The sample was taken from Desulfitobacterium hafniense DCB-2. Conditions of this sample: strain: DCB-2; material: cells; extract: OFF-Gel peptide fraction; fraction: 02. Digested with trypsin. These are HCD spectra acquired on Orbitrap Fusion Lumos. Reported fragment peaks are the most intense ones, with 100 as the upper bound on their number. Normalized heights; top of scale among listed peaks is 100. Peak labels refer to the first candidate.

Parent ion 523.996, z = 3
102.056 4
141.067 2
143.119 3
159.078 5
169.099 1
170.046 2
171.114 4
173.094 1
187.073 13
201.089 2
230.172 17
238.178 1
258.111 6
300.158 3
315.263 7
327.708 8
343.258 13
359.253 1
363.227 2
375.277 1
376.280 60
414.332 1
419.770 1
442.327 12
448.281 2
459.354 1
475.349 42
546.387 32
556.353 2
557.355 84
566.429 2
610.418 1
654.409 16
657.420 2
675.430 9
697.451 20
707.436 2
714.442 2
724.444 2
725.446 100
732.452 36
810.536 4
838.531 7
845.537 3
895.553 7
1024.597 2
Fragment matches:
y1+: 376.280
y2+: 475.349
y2++: 238.178
y3+: 546.387
y4+: 675.430
y5+: 732.452
y6+: 845.537
b1+: 343.258
b2+: 442.327
b3+: 557.355
b4+: 654.409
b5+: 725.446
b6+: 838.531
b7+: 895.553
b8+: 1024.597
y1-NH3+: 359.253
y4-H2O+: 657.420
y5-H2O+: 714.442
b5-H2O+: 707.436
a1+: 315.263
a2+: 414.332
a5+: 697.451
a6+: 810.536
IG-CO internal: 143.119
GE-CO internal: 159.078
PA internal: 169.099
IG internal: 171.114
EA-CO internal: 173.094
GE internal: 187.073
EA internal: 201.089
GEA internal: 258.111
IGE internal: 300.158
imm. E: 102.056
cleaved tag: 230.172
Sequence: (+229.16)-IVDPAIGEAVK(+229.16) (99%)
Mods: a TMT 6/10/11-plex tag on the N-terminus and a TMT 6/10/11-plex tag on K11 | Matched intensity: 95% | Backbone bonds with an ion: 10 of 10 | Neutral mass: 1568.966 Da | Order taken from the database: none